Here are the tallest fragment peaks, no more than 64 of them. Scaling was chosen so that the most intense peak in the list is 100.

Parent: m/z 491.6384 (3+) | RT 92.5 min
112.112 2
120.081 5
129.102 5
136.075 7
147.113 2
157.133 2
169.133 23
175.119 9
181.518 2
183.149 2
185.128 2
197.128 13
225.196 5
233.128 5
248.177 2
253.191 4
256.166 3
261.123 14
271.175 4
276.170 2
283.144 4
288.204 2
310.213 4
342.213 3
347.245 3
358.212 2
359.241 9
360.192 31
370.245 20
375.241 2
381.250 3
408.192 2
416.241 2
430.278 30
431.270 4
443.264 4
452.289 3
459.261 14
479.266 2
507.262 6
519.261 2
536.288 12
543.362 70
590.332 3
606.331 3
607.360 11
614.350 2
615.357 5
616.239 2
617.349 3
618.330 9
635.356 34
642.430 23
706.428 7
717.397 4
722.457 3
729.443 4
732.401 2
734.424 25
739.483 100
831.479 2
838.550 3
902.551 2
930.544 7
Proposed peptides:
#1 KFPYVVPVLAALR, very strong
Elemental formula: C73H117N17O15
Theoretical neutral mass: 1471.8915 Da
Mass error: +1.3 ppm
Backbone bonds with an ion: 10 of 12
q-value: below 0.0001
Source protein: Serine/threonine-protein kinase WNG2 (ROP34, A0A7J6K7I9)
Organism: Toxoplasma gondii
Assignments: 120.081 -> imm. F, 136.075 -> imm. Y, 157.133 -> internal LA-CO, 169.133 -> internal VP-CO, 175.119 -> y1, 185.128 -> internal LA, 197.128 -> internal VP, 233.128 -> internal PY-CO, 248.177 -> a2, 256.166 -> internal LAA, 261.123 -> internal PY, 271.175 -> y2-NH3, 276.170 -> b2, 288.204 -> y2, 310.213 -> internal PVL, 342.213 -> y3-NH3, 359.241 -> y3, 360.192 -> internal PYV, 370.245 -> y7 2+, 381.250 -> internal PVLA, 408.192 -> internal FPY, 416.241 -> b7 2+, 430.278 -> y4, 452.289 -> internal PVLAA, 459.261 -> internal PYVV, 507.262 -> internal FPYV, 519.261 -> b4-NH3, 536.288 -> b4, 543.362 -> y5, 607.360 -> a5, 617.349 -> b5-H2O, 618.330 -> b5-NH3, 635.356 -> b5, 642.430 -> y6, 706.428 -> a6, 717.397 -> b6-NH3, 722.457 -> y7-NH3, 734.424 -> b6, 739.483 -> y7, 831.479 -> b7, 838.550 -> y8, 902.551 -> a8, 930.544 -> b8

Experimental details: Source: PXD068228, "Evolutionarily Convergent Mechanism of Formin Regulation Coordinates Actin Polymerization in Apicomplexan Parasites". The sample analysed here came from Toxoplasma gondii ME49. The proteins were cleaved with trypsin. Instrument | Orbitrap Eclipse.